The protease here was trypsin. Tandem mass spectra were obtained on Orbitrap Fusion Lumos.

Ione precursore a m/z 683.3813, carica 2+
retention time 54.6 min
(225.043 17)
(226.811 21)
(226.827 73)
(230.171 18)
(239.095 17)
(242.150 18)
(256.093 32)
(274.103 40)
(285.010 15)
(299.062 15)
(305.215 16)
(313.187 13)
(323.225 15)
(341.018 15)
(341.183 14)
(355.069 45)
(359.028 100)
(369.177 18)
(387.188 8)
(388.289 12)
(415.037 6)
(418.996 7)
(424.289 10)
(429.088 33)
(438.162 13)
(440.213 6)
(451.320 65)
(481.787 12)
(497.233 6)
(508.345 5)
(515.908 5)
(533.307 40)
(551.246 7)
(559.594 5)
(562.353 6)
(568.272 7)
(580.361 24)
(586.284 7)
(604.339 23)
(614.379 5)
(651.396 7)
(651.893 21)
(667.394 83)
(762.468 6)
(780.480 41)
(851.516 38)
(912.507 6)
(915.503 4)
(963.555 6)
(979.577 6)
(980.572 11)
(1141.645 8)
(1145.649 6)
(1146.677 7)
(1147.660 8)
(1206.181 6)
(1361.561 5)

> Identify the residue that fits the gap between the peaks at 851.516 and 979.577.
The step is 128.061; glutamine (Q) has residue mass 128.059 and matches it.

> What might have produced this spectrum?
DGTLQALSEK[TMTpro], very high

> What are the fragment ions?
b3-H2O 256.09, b3 274.10, whole tag 305.22, LQA internal 313.19, b4-H2O 369.18, b4 387.19, y1 451.32, b5-H2O 497.23, y2-H2O 562.35, b6-H2O 568.27, y2 580.36, b6 586.28, y3 667.39, y4-H2O 762.47, y4 780.48, y5 851.52, y6 979.58

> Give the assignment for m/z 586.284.
m/z 586.284, ion b6, the first 6 residues (DGTLQA), charge 1+.

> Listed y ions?
y1, y2, y3, y4, y5 and y6.